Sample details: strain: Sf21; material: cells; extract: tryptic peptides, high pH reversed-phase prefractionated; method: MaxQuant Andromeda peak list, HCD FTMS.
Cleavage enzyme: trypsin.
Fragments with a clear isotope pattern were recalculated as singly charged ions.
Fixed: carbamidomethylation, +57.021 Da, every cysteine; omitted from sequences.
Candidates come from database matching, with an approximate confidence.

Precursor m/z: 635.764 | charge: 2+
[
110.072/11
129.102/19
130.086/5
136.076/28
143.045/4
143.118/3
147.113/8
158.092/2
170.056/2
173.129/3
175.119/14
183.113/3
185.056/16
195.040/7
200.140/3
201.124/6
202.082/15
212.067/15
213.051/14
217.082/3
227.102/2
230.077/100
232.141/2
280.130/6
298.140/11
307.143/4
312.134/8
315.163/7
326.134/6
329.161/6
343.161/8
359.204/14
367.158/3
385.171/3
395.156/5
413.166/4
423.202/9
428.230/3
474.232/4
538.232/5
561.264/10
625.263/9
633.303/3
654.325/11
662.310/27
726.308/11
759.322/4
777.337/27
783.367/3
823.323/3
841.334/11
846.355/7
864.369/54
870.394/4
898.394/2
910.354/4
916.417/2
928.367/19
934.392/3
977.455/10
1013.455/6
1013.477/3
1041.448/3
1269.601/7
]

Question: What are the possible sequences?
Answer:
- DNLSDTSDTM[+15.9949]R | very strong

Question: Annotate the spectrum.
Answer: {"230.077": "b2", "864.369": "y8-CH4SO", "662.310": "y6-CH4SO", "777.337": "y7-CH4SO", "928.367": "y8", "212.067": "b2-H2O", "202.082": "a2", "213.051": "b2-NH3", "359.204": "y3-CH4SO", "175.119": "y1", "726.308": "y6", "841.334": "y7", "561.264": "y5-CH4SO", "977.455": "y9-CH4SO", "423.202": "y3", "625.263": "y5", "343.161": "b3", "315.163": "a3", "326.134": "b3-NH3", "201.124": "internal-LS", "538.232": "y4", "474.232": "y4-CH4SO", "910.354": "y8-H2O", "413.166": "b4-NH3", "173.129": "internal-LS-CO", "1041.448": "y9", "217.082": "internal-DT", "183.113": "internal-LS-H2O", "823.323": "y7-H2O", "158.092": "y1-NH3"}

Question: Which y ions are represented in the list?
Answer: y1, y3, y4, y5, y6, y7, y8 and y9.

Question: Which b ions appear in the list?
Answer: b2 and b3.

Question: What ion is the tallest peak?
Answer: The signal at m/z 230.077 corresponds to b2, namely the first 2 residues (DN), charge 1+.

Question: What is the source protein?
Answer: DNA polymerase iota (LOC118275447, A0A9R0DDF4, Spodoptera frugiperda), residues 531 to 541; it is shared, with other genes numbering 1.